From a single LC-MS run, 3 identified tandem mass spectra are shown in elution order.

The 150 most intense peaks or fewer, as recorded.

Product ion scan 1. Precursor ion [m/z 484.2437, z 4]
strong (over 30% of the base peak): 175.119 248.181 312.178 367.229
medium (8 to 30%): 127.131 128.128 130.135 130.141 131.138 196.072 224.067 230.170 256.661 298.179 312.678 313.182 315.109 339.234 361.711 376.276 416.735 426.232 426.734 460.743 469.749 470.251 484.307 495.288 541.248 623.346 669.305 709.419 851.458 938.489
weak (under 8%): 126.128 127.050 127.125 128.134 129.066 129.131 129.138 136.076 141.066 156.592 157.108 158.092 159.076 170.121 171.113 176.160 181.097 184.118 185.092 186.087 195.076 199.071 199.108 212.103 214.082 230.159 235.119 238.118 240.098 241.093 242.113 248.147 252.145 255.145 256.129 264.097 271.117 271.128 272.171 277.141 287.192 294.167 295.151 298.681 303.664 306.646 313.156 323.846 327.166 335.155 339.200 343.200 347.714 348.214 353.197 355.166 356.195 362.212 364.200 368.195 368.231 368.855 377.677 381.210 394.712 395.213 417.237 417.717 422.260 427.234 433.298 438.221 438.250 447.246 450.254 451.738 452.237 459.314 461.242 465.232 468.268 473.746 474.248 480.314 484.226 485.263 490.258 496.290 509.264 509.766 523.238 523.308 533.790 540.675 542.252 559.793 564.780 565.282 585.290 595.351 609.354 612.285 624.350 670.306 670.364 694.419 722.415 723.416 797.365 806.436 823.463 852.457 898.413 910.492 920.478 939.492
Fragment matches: 175.119 is y(1) +R | 312.178 is y(2) +H | 156.592 is y(2)++ | 541.248 is y(5) +GGD | 271.128 is y(5)++ | 612.285 is y(6) +A | 306.646 is y(6)++ | 669.305 is y(7) +G | 335.155 is y(7)++ | 797.365 is y(9) +GA | 898.413 is y(10) +T | 367.229 is b(1) +[TMT6plex]-H | 184.118 is b(1)++ | 495.288 is b(2) +Q | 248.147 is b(2)++ | 623.346 is b(3) +Q | 722.415 is b(4) +V | 361.711 is b(4)++ | 851.458 is b(5) +E | 426.232 is b(5)++ | 938.489 is b(6) +S | 469.749 is b(6)++ | 157.108 is y(1)-H2O | 158.092 is y(1)-NH3 | 294.167 is y(2)-H2O | 295.151 is y(2)-NH3 | 523.238 is y(5)-H2O | 303.664 is b(3)-NH3++ | 353.197 is b(4)-NH3++ | 417.717 is b(5)-NH3++ | 920.478 is b(6)-H2O | 460.743 is b(6)-H2O++ | 509.264 is b(7)-H2O++ | 559.793 is b(8)-H2O++ | 339.234 is a(1) | 595.351 is a(3) | 694.419 is a(4) | 823.463 is a(5) | 910.492 is a(6) | 129.066 is internal-GA | 141.066 is internal-TG-H2O | 159.076 is internal-TG | 171.113 is internal-PT-CO | 181.097 is internal-PT-H2O | 185.092 is internal-SP | 186.087 is internal-GAG | 199.108 is internal-PT | 238.118 is internal-PTG-H2O | 256.129 is internal-PTG | 327.166 is internal-PTGA | 356.195 is internal-QQV | 230.170 is whole tag | 126.128 is tag reporter | 127.125 is tag reporter | 127.131 is tag reporter | 128.128 is tag reporter | 128.134 is tag reporter | 129.131 is tag reporter | 129.138 is tag reporter | 130.135 is tag reporter | 130.141 is tag reporter | 131.138 is tag reporter | 313.182 is y(2) 13C | 362.212 is b(4)++ 13C | 368.231 is b(1) 13C | 426.734 is b(5)++ 13C | 427.234 is b(5)++ 13C2 | 461.242 is b(6)-H2O++ 13C | 470.251 is b(6)++ 13C | 496.290 is b(2) 13C | 509.766 is b(7)-H2O++ 13C | 542.252 is y(5) 13C | 624.350 is b(3) 13C | 670.306 is y(7) 13C | 723.416 is b(4) 13C | 852.457 is b(5) 13C | 939.492 is b(6) 13C
Sequence: [TMT6plex]-HQQVESPTGAGAGGDHR as its M+1 isotope
Estimated probability: 99%
Calculated monoisotopic mass: 1931.9401 Da
Backbone bonds with an ion: 13 of 16
Precursor neutral mass: 1932.946 Da (M+1 peak)
Residues whose order the peaks leave open: G9-A10, G13-D15

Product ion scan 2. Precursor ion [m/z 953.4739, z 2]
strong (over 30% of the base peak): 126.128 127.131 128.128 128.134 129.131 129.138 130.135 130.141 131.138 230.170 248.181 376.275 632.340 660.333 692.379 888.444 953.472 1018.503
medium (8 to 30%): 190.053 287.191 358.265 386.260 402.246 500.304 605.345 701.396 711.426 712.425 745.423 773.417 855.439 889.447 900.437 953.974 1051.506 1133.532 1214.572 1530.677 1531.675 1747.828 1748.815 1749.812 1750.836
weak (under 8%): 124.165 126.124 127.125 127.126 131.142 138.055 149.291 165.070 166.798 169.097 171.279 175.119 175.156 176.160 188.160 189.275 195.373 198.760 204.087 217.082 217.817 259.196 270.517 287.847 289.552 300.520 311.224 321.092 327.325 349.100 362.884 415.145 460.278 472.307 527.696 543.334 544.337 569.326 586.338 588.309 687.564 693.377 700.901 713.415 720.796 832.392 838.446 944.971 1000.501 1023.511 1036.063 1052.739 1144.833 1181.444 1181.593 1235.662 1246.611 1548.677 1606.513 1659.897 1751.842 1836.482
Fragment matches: 376.275 is y(1) +K[TMT6plex] | 605.345 is y(4) +GGD | 692.379 is y(5) +S | 855.439 is y(6) +Y | 1018.503 is y(7) +Y | 1133.532 is y(8) +D | 1246.611 is y(9) +I | 287.191 is b(1) +[TMT6plex]-G | 386.260 is b(2) +V | 500.304 is b(3) +N | 660.333 is b(4) +C[Carbamidomethyl] | 773.417 is b(5) +I | 888.444 is b(6) +D | 1051.506 is b(7) +Y | 1214.572 is b(8) +Y | 1530.677 is b(12) | 1000.501 is y(7)-H2O | 259.196 is a(1) | 358.265 is a(2) | 472.307 is a(3) | 632.340 is a(4) | 745.423 is a(5) | 1023.511 is a(7) | 953.472 is parent++ | 230.170 is whole tag | 126.124 is tag reporter | 126.128 is tag reporter | 127.125 is tag reporter | 127.126 is tag reporter | 127.131 is tag reporter | 128.128 is tag reporter | 128.134 is tag reporter | 129.131 is tag reporter | 129.138 is tag reporter | 130.135 is tag reporter | 130.141 is tag reporter | 131.138 is tag reporter | 131.142 is tag reporter | 693.377 is y(5) 13C | 889.447 is b(6) 13C | 953.974 is parent++ 13C | 1531.675 is b(12) 13C
Sequence: [TMT6plex]-GVNC[Carbamidomethyl]IDYYSGGDK[TMT6plex]
Estimated probability: 99%
Calculated monoisotopic mass: 1904.9344 Da
Precursor mass error: -0.6 ppm
Backbone bonds with an ion: 10 of 12
Precursor neutral mass: 1904.933 Da
Residues whose order the peaks leave open: G10-D12

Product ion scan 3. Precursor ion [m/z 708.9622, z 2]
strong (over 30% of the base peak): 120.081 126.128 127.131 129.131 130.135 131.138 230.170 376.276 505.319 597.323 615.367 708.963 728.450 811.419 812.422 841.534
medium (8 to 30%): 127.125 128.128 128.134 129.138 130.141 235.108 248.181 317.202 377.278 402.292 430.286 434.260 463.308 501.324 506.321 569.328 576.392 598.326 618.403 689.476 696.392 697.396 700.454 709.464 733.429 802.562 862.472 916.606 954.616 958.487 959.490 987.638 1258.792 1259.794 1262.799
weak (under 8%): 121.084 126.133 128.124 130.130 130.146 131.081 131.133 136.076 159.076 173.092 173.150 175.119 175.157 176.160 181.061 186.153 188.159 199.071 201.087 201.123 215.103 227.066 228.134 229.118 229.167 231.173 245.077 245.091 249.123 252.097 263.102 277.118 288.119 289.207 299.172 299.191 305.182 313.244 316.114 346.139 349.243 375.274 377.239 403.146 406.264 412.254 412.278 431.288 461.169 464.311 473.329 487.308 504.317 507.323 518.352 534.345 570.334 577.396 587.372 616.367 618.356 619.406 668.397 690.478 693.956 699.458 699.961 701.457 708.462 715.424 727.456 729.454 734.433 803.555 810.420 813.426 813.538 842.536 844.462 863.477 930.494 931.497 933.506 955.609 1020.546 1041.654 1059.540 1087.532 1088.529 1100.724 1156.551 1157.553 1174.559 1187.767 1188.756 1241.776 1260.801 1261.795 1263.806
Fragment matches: 376.276 is y(1) +K[TMT6plex] | 463.308 is y(2) +S | 576.392 is y(3) +L | 689.476 is y(4) +L | 802.562 is y(5) +L | 916.606 is y(6) +N | 987.638 is y(7) +A | 1100.724 is y(8) +L | 317.202 is b(1) +[TMT6plex]-S | 430.286 is b(2) +L | 501.324 is b(3) +A | 615.367 is b(4) +N | 728.450 is b(5) +L | 841.534 is b(6) +L | 954.616 is b(7) +L | 1041.654 is b(8) +S | 412.278 is b(2)-H2O | 289.207 is a(1) | 402.292 is a(2) | 473.329 is a(3) | 587.372 is a(4) | 813.538 is a(6) | 699.961 is parent-H2O++ | 700.454 is parent-NH3++ | 708.963 is parent++ | 299.172 is internal-LAN | 412.254 is internal-LANL | 230.170 is whole tag | 126.128 is tag reporter | 126.133 is tag reporter | 127.125 is tag reporter | 127.131 is tag reporter | 128.124 is tag reporter | 128.128 is tag reporter | 128.134 is tag reporter | 129.131 is tag reporter | 129.138 is tag reporter | 130.130 is tag reporter | 130.135 is tag reporter | 130.141 is tag reporter | 130.146 is tag reporter | 131.133 is tag reporter | 131.138 is tag reporter | 231.173 is whole tag 13C | 377.278 is y(1) 13C | 431.288 is b(2) 13C | 464.311 is y(2) 13C | 577.396 is y(3) 13C | 616.367 is b(4) 13C | 690.478 is y(4) 13C | 709.464 is parent++ 13C | 729.454 is b(5) 13C | 842.536 is b(6) 13C
Sequence: [TMT6plex]-SLANLLLSK[TMT6plex]
Estimated probability: 99%
Calculated monoisotopic mass: 1415.9117 Da
Precursor mass error: -1.3 ppm
Backbone bonds with an ion: 8 of 8
Precursor neutral mass: 1415.910 Da
Residues whose order the peaks leave open: none

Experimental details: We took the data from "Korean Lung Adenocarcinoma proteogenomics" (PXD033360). The sample comes from Homo sapiens. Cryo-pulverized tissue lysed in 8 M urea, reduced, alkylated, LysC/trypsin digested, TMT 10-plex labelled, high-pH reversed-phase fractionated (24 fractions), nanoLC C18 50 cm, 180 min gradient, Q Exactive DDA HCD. Recorded for this sample: material: lung tissue; clinical group: never-smoker lung adenocarcinoma without EGFR or ALK alteration; extract: tryptic peptides, high-pH reversed-phase fraction, global proteome; fraction: 10. For digestion, trypsin was used. Instrument: Q Exactive (fragmentation by HCD).